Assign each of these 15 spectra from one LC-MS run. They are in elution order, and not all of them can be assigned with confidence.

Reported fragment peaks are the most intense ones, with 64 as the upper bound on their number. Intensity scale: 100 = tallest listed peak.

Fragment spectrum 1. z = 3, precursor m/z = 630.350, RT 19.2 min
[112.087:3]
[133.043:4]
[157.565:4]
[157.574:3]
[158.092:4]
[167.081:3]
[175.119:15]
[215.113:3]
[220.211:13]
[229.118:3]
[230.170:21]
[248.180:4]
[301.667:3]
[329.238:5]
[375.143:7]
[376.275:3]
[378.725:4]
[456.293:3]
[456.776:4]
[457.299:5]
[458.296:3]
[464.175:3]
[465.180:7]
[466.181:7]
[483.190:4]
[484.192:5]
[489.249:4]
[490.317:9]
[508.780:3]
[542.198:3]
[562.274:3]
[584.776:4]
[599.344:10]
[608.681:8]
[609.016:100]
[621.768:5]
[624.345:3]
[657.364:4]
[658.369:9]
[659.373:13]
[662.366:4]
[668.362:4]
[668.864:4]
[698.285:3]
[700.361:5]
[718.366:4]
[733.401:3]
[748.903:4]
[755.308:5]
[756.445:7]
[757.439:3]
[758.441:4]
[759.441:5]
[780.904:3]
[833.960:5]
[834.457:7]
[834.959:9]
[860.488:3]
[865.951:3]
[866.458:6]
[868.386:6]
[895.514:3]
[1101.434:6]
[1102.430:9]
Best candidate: (+229.16)-VLQGERPM(+15.99)AGDNK(+229.16) (85%)
Interpreted peaks: y1 = 376.275; y2 = 490.317; y4 = 662.366; y5 = 733.401; y7++ = 489.249; y12++ = 780.904; b1 = 329.238; b5 = 756.445; b6++ = 456.776; b11++ = 700.361; y12-CH4SO++ = 748.903; b6-NH3 = 895.514; parent-CH4SO+++ = 609.016; parent-H2O+++ = 624.345; R-NH3 immonium = 112.087; tag ion = 230.170

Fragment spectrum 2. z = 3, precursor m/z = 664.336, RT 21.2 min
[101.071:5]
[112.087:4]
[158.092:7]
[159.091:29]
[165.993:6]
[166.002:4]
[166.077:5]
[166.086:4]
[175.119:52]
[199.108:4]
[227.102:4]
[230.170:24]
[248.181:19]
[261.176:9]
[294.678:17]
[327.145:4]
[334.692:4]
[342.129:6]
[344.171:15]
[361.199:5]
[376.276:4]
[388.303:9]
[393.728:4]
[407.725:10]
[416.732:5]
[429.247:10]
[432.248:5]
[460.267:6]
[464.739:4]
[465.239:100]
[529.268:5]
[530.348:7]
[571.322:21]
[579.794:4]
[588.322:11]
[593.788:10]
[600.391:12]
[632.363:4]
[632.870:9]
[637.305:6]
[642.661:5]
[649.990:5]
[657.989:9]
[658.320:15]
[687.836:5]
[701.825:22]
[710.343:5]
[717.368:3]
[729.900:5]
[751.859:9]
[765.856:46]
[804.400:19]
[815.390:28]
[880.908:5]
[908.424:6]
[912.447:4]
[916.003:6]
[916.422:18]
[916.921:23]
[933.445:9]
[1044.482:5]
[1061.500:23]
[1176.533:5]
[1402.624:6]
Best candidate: (+229.16)-MARPEDQESEQVWR isolated at M+1 (90%)
Interpreted peaks: y1 = 175.119; y2 = 361.199; y3 = 460.267; y4 = 588.322; y5 = 717.368; y6 = 804.400; y7 = 933.445; y8 = 1061.500; y9 = 1176.533; b2 = 432.248; b3++ = 294.678; b5++ = 407.725; b6++ = 465.239; b7++ = 529.268; b8++ = 593.788; b9++ = 637.305; b10++ = 701.825; b11++ = 765.856; b12++ = 815.390; b13++ = 908.424; y1-NH3 = 158.092; y2-NH3 = 344.171; y7-NH3 = 916.422; y8-NH3 = 1044.482; b3-NH3 = 571.322; b4-NH3++ = 334.692; b6-NH3 = 912.447; parent-H2O+++ = 657.989; parent-NH3+++ = 658.320; internal PE-CO = 199.108; internal PE = 227.102; internal PED = 342.129; Q immonium = 101.071; R-NH3 immonium = 112.087; W immonium = 159.091; tag ion = 230.170

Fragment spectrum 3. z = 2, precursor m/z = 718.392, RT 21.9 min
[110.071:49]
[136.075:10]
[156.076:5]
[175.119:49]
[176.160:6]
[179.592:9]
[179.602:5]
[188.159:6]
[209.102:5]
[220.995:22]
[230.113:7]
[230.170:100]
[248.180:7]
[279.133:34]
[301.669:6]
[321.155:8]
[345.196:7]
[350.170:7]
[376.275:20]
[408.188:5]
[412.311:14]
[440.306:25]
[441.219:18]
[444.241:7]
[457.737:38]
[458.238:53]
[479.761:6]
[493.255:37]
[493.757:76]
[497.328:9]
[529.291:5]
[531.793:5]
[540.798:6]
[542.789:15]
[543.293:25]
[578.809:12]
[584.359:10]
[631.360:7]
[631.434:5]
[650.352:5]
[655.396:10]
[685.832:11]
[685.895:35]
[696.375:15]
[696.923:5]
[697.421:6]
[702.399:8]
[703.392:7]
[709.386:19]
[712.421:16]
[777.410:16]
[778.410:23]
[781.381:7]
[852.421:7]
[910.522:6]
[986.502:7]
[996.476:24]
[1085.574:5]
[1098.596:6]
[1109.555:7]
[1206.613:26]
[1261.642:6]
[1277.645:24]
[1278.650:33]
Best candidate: (+229.16)-PIGSAGPTTSYR (99%)
Interpreted peaks: y1 = 175.119; y7 = 781.381; y8 = 852.421; y10 = 996.476; y11 = 1109.555; b2 = 440.306; b3 = 497.328; b4 = 584.359; b5 = 655.396; b6 = 712.421; b8 = 910.522; b10 = 1098.596; y2-NH3 = 321.155; y3-NH3 = 408.188; a2 = 412.311; parent-H2O++ = 709.386; Y immonium = 136.075; tag ion = 230.170

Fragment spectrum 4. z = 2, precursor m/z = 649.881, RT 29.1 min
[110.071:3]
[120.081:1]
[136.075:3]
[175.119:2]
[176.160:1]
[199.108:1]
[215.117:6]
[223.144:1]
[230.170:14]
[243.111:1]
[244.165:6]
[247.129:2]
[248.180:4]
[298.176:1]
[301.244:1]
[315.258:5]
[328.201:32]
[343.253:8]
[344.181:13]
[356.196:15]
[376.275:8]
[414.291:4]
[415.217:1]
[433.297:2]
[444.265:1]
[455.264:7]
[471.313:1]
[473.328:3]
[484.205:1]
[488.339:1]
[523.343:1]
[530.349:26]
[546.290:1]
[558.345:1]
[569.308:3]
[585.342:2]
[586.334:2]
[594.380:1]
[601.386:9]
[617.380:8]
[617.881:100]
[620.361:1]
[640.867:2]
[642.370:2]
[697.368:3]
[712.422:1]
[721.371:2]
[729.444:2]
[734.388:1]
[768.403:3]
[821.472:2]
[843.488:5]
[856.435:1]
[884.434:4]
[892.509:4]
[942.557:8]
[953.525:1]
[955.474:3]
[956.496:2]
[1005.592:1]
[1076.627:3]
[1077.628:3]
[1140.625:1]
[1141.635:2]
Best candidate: (+229.16)-IAGSM(+15.99)AFK(+229.16) (90%)
Interpreted peaks: y1 = 376.275; y2 = 523.343; y3 = 594.380; b1 = 343.253; b2 = 414.291; b3 = 471.313; b4 = 558.345; y6-CH4SO = 821.472; y7-CH4SO = 892.509; b6-CH4SO = 712.422; a1 = 315.258; a4 = 530.349; parent-CH4SO++ = 617.881; F immonium = 120.081; tag ion = 230.170

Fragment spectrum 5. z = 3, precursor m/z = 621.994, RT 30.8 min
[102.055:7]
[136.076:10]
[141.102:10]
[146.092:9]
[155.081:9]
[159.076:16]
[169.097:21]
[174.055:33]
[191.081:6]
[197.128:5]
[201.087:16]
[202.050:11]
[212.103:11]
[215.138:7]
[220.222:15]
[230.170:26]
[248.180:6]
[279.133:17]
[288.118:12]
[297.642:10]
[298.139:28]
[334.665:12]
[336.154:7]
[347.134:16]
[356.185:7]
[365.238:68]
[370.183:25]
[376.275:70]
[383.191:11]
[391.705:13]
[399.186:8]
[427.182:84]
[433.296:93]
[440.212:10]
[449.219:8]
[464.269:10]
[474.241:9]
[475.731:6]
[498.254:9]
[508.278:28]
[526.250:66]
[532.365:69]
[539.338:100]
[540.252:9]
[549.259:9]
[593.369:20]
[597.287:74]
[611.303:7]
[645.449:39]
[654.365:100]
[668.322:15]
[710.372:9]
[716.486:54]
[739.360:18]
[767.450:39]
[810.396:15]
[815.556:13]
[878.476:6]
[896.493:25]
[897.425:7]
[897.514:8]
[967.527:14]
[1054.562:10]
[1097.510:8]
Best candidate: (+229.16)-AGW(+31.99)YASAEIDYK(+229.16) (85%)
Interpreted peaks: y1 = 376.275; y2 = 539.338; y3 = 654.365; y4 = 767.450; y5 = 896.493; y6 = 967.527; y7 = 1054.562; b4 = 739.360; b5 = 810.396; b6 = 897.425; b8 = 1097.510; y5-H2O = 878.476; internal SAE = 288.118; E immonium = 102.055; Y immonium = 136.076; tag ion = 230.170

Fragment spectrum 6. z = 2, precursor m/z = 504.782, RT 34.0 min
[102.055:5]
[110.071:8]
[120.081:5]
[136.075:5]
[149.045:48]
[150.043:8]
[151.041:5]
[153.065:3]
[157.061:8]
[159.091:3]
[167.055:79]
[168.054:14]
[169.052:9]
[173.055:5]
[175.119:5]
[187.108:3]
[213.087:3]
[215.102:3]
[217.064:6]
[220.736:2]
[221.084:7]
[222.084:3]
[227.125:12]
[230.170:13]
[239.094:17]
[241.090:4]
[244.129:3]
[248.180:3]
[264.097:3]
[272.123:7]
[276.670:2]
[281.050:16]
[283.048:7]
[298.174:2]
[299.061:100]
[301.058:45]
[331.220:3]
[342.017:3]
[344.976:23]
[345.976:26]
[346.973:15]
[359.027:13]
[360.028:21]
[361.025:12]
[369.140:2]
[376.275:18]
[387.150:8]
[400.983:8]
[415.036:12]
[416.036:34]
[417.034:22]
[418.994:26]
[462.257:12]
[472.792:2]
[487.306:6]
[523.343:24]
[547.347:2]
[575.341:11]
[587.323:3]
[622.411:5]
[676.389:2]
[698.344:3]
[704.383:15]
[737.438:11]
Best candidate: DGVDVFK(+229.16) (65%)
Interpreted peaks: y1 = 376.275; y2 = 523.343; y3 = 622.411; y4 = 737.438; b2 = 173.055; b3 = 272.123; b4 = 387.150; b4-H2O = 369.140; a3 = 244.129; F immonium = 120.081; tag ion = 230.170

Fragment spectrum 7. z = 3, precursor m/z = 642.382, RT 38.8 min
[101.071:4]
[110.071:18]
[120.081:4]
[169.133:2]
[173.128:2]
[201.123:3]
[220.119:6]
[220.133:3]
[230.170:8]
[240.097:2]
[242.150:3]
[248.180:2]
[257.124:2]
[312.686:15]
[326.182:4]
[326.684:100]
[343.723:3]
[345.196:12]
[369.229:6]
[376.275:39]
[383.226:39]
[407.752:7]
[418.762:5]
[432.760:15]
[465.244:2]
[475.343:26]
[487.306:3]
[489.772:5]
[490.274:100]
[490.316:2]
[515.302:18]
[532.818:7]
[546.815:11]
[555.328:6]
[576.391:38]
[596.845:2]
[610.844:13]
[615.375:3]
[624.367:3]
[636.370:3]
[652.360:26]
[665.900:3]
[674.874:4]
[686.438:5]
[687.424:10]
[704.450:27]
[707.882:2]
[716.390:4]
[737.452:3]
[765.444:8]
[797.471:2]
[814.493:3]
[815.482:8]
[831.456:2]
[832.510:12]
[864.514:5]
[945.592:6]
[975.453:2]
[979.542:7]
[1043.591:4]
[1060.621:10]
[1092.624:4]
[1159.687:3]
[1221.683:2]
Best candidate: (+229.16)-N(+0.98)GIHIVDLQQTVK(+229.16) isolated at M+1 (90%)
Interpreted peaks: y1 = 376.275; y2 = 475.343; y3 = 576.391; y4 = 704.450; y5 = 832.510; y6 = 945.592; y7 = 1060.621; y8 = 1159.687; b1 = 345.196; b3 = 515.302; b4 = 652.360; b4++ = 326.684; b5 = 765.444; b5++ = 383.226; b6 = 864.514; b6++ = 432.760; b7 = 979.542; b7++ = 490.274; b8 = 1092.624; b8++ = 546.815; b9++ = 610.844; b10++ = 674.874; y4-H2O = 686.438; y4-NH3 = 687.424; y4-H2O++ = 343.723; y5-H2O = 814.493; y5-NH3 = 815.482; y5-H2O++ = 407.752; y7-NH3 = 1043.591; b11-H2O++ = 716.390; a3 = 487.306; a4 = 624.367; a5 = 737.452; parent-NH3+++ = 636.370; internal TV-CO = 173.128; internal TV = 201.123; internal LQ = 242.150; internal QQ = 257.124; internal HIVD = 465.244; Q immonium = 101.071; H immonium = 110.071; tag ion = 230.170

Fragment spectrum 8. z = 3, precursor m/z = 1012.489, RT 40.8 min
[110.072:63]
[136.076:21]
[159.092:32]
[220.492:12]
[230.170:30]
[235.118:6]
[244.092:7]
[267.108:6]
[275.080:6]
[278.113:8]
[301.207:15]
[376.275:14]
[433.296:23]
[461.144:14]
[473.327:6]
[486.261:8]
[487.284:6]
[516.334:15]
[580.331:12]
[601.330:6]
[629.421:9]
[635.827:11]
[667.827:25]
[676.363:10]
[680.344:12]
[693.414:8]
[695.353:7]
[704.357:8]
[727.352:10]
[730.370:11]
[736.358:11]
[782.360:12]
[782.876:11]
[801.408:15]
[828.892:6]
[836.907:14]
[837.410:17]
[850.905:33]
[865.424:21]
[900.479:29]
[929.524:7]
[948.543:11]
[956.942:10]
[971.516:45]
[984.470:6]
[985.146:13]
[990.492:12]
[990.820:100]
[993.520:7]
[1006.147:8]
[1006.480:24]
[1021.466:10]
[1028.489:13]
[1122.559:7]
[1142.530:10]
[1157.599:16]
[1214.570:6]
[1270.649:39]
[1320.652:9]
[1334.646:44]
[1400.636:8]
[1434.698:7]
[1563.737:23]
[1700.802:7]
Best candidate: (+229.16)-AWNEAVAWYNEHPDEGNEIM(+15.99)GK(+229.16) isolated at M+1 (99%)
Interpreted peaks: y1 = 376.275; y2 = 433.296; y3 = 580.331; y4 = 693.414; y7 = 993.520; y8 = 1122.559; y10 = 1334.646; y10++ = 667.827; y11++ = 736.358; b1 = 301.207; b2 = 487.284; b3 = 601.330; b4 = 730.370; b5 = 801.408; b6 = 900.479; b7 = 971.516; b8 = 1157.599; b9 = 1320.652; b10 = 1434.698; b11 = 1563.737; b12 = 1700.802; b12++ = 850.905; b14++ = 956.942; b15++ = 1021.466; y3-CH4SO = 516.334; y4-CH4SO = 629.421; y7-CH4SO = 929.524; y10-CH4SO = 1270.649; y10-CH4SO++ = 635.827; y11-CH4SO++ = 704.357; y11-H2O++ = 727.352; parent-CH4SO+++ = 990.820; parent-H2O+++ = 1006.147; parent-NH3+++ = 1006.480; internal HP = 235.118; internal NE = 244.092; internal EH = 267.108; internal YN = 278.113; H immonium = 110.072; Y immonium = 136.076; W immonium = 159.092; tag ion = 230.170

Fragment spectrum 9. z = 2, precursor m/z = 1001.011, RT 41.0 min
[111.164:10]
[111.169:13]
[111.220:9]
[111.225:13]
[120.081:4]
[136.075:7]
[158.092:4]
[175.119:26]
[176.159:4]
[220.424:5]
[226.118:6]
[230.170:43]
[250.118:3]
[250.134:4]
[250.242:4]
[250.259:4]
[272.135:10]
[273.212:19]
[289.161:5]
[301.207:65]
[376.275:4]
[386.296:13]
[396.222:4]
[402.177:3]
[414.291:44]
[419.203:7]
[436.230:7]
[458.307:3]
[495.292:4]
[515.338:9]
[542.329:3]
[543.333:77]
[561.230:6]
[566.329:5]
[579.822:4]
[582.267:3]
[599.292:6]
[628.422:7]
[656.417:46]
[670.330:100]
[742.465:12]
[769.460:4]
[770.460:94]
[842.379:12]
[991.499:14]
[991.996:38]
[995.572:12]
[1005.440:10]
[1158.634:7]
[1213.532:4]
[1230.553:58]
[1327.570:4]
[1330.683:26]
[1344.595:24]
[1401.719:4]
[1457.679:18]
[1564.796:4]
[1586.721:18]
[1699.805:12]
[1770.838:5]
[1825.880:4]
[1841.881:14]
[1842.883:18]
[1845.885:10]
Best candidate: (+229.16)-AIELNPQYGDAYFNR isolated at M+1 (99%)
Interpreted peaks: y1 = 175.119; y2 = 289.161; y3 = 436.230; y4 = 599.292; y5 = 670.330; y7 = 842.379; y8 = 1005.440; y10 = 1230.553; y11 = 1344.595; y12 = 1457.679; y13 = 1586.721; y14 = 1699.805; b1 = 301.207; b2 = 414.291; b3 = 543.333; b4 = 656.417; b5 = 770.460; b7 = 995.572; b8 = 1158.634; b10 = 1330.683; b11 = 1401.719; b12 = 1564.796; b14 = 1825.880; y1-NH3 = 158.092; y2-NH3 = 272.135; y3-NH3 = 419.203; y4-NH3 = 582.267; y10-NH3 = 1213.532; y11-NH3 = 1327.570; a1 = 273.212; a2 = 386.296; a3 = 515.338; a4 = 628.422; a5 = 742.465; parent-H2O++ = 991.499; parent-NH3++ = 991.996; internal PQ = 226.118; internal PQYGD = 561.230; F immonium = 120.081; Y immonium = 136.075; tag ion = 230.170

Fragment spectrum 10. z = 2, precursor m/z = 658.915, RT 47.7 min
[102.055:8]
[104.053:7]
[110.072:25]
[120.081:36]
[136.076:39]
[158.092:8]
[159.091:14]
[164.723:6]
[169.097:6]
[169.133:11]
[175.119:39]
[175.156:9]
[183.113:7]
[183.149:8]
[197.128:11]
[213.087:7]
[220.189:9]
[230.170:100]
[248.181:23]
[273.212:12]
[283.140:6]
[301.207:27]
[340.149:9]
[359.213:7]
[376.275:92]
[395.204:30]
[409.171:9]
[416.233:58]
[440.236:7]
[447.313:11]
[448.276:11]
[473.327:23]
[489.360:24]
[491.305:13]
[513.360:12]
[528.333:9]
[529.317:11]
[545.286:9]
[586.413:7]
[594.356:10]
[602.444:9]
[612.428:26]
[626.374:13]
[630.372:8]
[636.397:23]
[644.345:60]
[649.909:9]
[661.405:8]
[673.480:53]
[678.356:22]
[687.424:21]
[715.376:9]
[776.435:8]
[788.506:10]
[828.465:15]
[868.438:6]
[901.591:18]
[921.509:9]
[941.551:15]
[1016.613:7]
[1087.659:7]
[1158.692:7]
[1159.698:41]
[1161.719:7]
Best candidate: (+229.16)-AN(+0.98)LDALLK(+229.16) (99%)
Interpreted peaks: y1 = 376.275; y2 = 489.360; y3 = 602.444; y4 = 673.480; y5 = 788.506; y6 = 901.591; y7 = 1016.613; b1 = 301.207; b2 = 416.233; b3 = 529.317; b4 = 644.345; b5 = 715.376; b6 = 828.465; b7 = 941.551; a1 = 273.212; parent-H2O++ = 649.909; tag ion = 230.170

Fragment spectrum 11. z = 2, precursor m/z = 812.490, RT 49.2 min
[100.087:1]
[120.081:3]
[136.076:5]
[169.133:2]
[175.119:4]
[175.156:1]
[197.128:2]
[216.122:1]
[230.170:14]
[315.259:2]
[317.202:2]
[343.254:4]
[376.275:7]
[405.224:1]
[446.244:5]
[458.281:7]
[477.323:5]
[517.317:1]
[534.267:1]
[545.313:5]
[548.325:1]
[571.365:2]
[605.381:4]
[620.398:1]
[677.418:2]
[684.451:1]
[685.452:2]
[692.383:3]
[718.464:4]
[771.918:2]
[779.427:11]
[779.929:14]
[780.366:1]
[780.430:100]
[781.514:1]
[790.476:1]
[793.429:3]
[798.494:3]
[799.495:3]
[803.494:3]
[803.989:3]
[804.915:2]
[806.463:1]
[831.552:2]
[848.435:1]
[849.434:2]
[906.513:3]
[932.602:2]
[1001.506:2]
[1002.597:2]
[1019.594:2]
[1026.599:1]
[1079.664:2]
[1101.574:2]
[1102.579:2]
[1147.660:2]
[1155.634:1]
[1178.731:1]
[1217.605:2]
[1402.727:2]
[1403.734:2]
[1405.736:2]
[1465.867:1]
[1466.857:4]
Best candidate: (+229.16)-SEVFTLLQTK(+229.16) (99%)
Interpreted peaks: y1 = 376.275; y2 = 477.323; y3 = 605.381; y4 = 718.464; y5 = 831.552; y6 = 932.602; y7 = 1079.664; y8 = 1178.731; b1 = 317.202; b2 = 446.244; b3 = 545.313; b4 = 692.383; b5 = 793.429; b6 = 906.513; b7 = 1019.594; b8 = 1147.660; a3 = 517.317; F immonium = 120.081; tag ion = 230.170

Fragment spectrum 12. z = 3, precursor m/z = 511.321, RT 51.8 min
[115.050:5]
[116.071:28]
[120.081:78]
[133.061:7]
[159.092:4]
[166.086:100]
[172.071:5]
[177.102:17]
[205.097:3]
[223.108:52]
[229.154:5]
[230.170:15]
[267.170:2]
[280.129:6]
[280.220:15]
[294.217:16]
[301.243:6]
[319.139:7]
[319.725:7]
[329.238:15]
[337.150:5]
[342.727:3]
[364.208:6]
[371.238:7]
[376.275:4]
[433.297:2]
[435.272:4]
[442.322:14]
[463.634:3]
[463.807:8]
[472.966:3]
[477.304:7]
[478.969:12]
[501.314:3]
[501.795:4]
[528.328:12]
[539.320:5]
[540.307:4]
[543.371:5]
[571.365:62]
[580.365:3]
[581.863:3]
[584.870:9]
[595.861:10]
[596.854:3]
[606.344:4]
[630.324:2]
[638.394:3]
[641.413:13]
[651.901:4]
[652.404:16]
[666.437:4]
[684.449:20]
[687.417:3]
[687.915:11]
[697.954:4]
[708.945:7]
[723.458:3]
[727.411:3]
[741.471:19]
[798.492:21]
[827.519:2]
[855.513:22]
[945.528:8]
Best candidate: (+229.16)-K(+229.16)PLEEIILP + a sodium ion in place of a proton (+21.982 Da) (site open) (40%)
Interpreted peaks: y1 = 116.071; y2 = 229.154; y5 = 606.344; y8 = 945.528; b1++ = 294.217; b4++ = 463.807; b5++ = 539.320; b6++ = 595.861; b7++ = 652.404; b8++ = 708.945; tag ion = 230.170

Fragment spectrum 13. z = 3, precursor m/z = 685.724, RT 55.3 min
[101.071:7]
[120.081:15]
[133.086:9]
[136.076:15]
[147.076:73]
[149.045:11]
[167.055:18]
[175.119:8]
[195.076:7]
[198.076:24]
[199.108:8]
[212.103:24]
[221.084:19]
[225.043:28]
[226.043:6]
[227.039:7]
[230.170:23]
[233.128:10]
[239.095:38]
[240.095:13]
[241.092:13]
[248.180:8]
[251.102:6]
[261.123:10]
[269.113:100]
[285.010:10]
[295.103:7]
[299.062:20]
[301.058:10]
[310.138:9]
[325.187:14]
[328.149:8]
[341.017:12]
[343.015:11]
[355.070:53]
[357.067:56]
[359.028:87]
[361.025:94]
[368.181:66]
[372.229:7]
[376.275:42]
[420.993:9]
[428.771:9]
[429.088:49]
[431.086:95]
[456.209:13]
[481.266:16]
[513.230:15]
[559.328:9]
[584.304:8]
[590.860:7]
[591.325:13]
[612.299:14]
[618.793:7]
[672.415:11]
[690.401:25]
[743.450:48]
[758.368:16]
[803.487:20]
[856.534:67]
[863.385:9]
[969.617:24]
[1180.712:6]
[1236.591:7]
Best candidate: (+229.16)-LTDLALIQTVPTEQGVQ (90%)
Interpreted peaks: y1 = 147.076; y7 = 758.368; b3 = 559.328; b4 = 672.415; b5 = 743.450; b6 = 856.534; b7 = 969.617; b9-H2O = 1180.712; Q immonium = 101.071; tag ion = 230.170

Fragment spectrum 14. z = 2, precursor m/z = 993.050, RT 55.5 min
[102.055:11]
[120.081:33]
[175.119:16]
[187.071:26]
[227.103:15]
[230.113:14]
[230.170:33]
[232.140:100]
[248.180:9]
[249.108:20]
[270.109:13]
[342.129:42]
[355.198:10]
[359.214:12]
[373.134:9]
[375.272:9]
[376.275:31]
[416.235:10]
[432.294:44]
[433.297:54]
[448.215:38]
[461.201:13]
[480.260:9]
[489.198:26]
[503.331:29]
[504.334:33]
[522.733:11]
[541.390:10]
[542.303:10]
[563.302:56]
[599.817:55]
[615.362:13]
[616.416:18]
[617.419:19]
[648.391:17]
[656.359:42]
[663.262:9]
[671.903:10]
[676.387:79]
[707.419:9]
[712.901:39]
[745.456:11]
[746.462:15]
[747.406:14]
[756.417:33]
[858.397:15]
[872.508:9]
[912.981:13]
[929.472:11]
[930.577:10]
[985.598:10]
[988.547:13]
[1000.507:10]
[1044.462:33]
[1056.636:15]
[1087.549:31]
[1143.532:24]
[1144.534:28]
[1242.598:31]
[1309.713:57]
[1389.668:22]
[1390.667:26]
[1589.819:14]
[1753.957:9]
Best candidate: (+229.16)-EGFIPVIAPIGVDTN(+0.98)GR (99%)
Interpreted peaks: y1 = 175.119; y2 = 232.140; y4 = 448.215; y9 = 929.472; y10 = 1000.507; y13 = 1309.713; b1 = 359.214; b2 = 416.235; b3 = 563.302; b4 = 676.387; b6 = 872.508; b7 = 985.598; b8 = 1056.636; b15 = 1753.957; a4 = 648.391; E immonium = 102.055; F immonium = 120.081; tag ion = 230.170

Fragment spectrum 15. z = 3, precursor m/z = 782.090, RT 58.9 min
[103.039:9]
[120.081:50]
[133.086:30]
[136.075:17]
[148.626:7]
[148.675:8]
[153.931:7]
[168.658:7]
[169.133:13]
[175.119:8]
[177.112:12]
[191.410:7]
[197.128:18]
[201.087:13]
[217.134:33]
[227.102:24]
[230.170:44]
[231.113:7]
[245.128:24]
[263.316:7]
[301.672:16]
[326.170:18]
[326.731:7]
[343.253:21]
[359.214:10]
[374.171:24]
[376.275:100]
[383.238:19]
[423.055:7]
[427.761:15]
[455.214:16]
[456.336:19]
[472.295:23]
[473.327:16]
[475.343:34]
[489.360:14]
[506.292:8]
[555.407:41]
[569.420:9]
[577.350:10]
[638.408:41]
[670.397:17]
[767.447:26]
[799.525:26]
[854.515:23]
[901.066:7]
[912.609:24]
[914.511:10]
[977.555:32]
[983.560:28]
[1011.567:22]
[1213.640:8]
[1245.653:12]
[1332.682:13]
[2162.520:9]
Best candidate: (+229.16)-ELPTLAEFDSPFEYVK(+229.16) isolated at M+1 (99%)
Interpreted peaks: y1 = 376.275; y2 = 475.343; y3 = 638.408; y4 = 767.447; y5 = 914.511; y6 = 1011.567; y6++ = 506.292; y8 = 1213.640; b1 = 359.214; b2 = 472.295; b4 = 670.397; b6 = 854.515; b7 = 983.560; b9 = 1245.653; b10 = 1332.682; internal AE = 201.087; internal PF-CO = 217.134; internal PF = 245.128; internal PFE = 374.171; F immonium = 120.081; Y immonium = 136.075; tag ion = 230.170

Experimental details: Sample species: Oceanidesulfovibrio marinus. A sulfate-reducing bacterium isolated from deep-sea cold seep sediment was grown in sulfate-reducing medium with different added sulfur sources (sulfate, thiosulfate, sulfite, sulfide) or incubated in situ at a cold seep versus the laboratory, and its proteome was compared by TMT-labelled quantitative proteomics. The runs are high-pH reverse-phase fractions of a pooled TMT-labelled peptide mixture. Sample conditions: run type: fraction series; strain: CS1; material: cells. Digest: trypsin. Measured on Q Exactive Plus (HCD).